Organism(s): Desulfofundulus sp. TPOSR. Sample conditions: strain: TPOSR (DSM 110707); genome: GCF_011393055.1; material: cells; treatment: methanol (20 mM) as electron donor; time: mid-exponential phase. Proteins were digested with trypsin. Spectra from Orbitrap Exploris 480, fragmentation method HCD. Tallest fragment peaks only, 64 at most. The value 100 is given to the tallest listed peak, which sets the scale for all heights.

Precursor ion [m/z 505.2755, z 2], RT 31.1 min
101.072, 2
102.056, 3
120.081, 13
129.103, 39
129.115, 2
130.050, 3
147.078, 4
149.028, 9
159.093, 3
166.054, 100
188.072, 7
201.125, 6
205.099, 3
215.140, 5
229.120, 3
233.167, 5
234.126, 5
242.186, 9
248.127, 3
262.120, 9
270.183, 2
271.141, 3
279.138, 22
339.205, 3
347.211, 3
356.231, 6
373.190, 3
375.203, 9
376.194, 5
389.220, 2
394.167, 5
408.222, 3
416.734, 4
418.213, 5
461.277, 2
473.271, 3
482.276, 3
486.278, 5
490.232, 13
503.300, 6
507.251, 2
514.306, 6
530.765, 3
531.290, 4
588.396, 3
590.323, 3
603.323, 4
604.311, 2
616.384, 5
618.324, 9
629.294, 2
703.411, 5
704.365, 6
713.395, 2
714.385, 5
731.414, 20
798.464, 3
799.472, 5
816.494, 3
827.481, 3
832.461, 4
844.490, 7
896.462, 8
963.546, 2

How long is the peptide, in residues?
Number of residues: 8.

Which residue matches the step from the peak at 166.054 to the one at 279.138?
Observed difference: 113.084. Matching residue: leucine or isoleucine (L/I). Residue mass: 113.084.

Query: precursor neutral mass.
With 1.00728 as the proton mass, (m/z − 1.00728) × 2 = 1008.536 Da.

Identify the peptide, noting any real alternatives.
{"IKNFLDIM(+15.99)": "confident, 99%"}

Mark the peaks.
- y1 +M(+15.99), 166.054
- y2 +I, 279.138
- y3 +D, 394.167
- y4 +L, 507.251
- y7 +KNF, 896.462
- b2 +IK, 242.186
- b3 +N, 356.231
- b4 +F, 503.300
- b5 +L, 616.384
- b6 +D, 731.414
- b7 +I, 844.490
- y1-64, 102.056
- y2-64, 215.140
- y5-64, 590.323
- y6-64, 704.365
- y7-64, 832.461
- b3-17, 339.205
- b4-17, 486.278
- b6-18, 713.395
- b6-17, 714.385
- int(LD-28), 201.125
- int(LD), 229.120
- int(NF-28), 234.126
- int(NF), 262.120
- int(NFL), 375.203
- int(NFLD), 490.232
- imm(F), 120.081